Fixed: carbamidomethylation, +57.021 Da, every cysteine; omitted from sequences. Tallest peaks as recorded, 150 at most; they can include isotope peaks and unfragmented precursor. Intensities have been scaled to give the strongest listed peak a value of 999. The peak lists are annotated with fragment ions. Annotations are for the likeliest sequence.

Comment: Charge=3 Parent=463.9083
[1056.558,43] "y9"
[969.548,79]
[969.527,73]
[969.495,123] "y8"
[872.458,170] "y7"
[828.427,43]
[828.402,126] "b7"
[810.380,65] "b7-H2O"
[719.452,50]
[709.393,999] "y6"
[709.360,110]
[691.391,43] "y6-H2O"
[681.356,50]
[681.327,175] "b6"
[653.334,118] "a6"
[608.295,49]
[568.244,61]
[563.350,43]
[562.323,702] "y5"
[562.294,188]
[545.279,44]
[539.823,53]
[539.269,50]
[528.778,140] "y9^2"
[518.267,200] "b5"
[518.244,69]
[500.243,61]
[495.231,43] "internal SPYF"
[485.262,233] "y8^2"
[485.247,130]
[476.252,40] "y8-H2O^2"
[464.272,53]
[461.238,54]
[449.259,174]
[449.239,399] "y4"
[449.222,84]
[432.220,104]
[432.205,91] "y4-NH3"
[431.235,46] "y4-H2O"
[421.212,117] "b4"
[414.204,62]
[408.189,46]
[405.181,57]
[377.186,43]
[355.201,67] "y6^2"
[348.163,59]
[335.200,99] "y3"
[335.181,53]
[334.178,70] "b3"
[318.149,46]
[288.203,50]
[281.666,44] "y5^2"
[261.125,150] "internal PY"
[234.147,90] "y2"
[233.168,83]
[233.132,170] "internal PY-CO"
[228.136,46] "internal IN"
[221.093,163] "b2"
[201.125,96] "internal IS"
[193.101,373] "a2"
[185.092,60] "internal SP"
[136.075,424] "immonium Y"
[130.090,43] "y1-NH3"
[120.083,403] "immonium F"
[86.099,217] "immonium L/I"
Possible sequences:
1. GYISPYFINTSK: confident
Calculated monoisotopic mass: 1388.6976 Da | Mass error: +3.9 ppm | Cleavages seen: 9 of 11 | Organism: Homo sapiens

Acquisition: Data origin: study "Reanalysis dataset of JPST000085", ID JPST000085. The sample was taken from Homo sapiens. Sample details: strain: 585A1 induced pluripotent stem cell line; material: cells. The digestion used trypsin. The mass spectrometer was TripleTOF 5600.